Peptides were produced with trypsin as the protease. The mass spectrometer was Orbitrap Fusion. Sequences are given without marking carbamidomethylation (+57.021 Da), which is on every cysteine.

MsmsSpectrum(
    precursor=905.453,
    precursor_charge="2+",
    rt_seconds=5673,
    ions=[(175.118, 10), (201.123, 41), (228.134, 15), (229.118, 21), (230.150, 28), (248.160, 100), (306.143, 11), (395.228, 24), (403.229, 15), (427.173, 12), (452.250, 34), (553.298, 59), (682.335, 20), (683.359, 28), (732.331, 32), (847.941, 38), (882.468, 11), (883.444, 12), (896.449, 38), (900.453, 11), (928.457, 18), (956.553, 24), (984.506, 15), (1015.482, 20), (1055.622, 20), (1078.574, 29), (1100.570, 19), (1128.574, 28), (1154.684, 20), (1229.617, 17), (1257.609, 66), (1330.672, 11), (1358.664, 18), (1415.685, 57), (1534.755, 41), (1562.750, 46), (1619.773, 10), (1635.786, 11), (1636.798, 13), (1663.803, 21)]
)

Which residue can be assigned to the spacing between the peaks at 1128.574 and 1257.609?
The separation is 129.035, consistent with glutamate (E) at residue mass 129.043.

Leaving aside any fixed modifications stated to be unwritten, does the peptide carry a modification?
No, there is none to report.

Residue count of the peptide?
16 amino acid residues.

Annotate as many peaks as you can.
y2 +TK at 248.160 | y3 +F at 395.228 | y4 +G at 452.250 | y5 +T at 553.298 | y6 +E at 682.335 | y8 +SI at 882.468 | y10 +PV at 1078.574 | y12²⁺ +MR at 683.359 | y15²⁺ +LSE at 847.941 | b2 +DL at 229.118 | b6 at 732.331 | b8 +PV at 928.457 | b9 +S at 1015.482 | b10 +I at 1128.574 | b11 +E at 1257.609 | b12 +T at 1358.664 | b13 +G at 1415.685 | b14 +F at 1562.750 | b15 +T at 1663.803 | y2-H2O at 230.150 | a2 at 201.123 | a8 at 900.453 | a10 at 1100.570 | a11 at 1229.617 | a12 at 1330.672 | a14 at 1534.755 | precursor-H2O²⁺ at 896.449 | int(TGF) at 306.143

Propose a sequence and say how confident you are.
DLSEMRPVSIETGFTK
Certainty: firm, 99%

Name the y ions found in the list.
y2, y3, y4, y5, y6, y8, y10, y12 and y15.

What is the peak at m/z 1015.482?
m/z 1015.482 is labelled b9, which refers to the first 9 residues (DLSEMRPVS), charge 1+.

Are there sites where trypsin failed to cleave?
None were missed.